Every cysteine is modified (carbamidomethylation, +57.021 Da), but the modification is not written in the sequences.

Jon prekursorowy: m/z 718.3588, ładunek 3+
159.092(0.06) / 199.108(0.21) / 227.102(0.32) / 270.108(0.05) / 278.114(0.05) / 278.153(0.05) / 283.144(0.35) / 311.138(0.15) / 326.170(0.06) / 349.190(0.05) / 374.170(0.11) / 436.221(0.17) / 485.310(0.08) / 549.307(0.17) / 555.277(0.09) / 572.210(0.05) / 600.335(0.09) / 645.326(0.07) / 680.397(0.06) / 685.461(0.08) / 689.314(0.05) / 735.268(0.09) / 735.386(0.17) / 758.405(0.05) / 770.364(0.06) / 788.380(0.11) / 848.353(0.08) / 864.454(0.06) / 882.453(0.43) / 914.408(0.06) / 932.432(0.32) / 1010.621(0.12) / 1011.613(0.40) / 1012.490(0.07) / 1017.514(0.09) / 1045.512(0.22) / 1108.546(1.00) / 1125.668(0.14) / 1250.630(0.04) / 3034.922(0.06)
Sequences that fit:
  ASESADKVSGIPEFWLSAMK	almost certain, 99%
Mods: none
Elemental formula: C96H149N23O31S
Monoisotopic mass: 2152.0511 Da
Error: +1.6 ppm
Cleavages seen: 10 of 19
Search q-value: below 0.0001
Protein: Nucleosome assembly protein (SMACR_04506, A0A8S9A309)
Protein's organism: Sordaria macrospora
Labelled peaks:
1108.546 y9
882.453 y7
227.102 int PE
932.432 b10
1045.512 b11
199.108 int PE-CO
436.221 y4
735.386 y6
549.307 y5
374.170 int PEF
788.380 b8
1017.514 a11
770.364 b8-H2O
159.092 imm(W)
278.153 y2
270.108 b3-H2O
689.314 b7
349.190 y3

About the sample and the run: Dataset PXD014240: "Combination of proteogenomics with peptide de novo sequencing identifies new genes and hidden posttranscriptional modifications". The origin of the sample is Sordaria macrospora. Conditions of this sample: strain: R19027 (wild type); genotype: wild type; genome: PRJNA391581; material: mycelium; time: 7 days; medium: BMM liquid medium; method: trypsin digestion, pH 8. Peptides were produced with trypsin as the protease.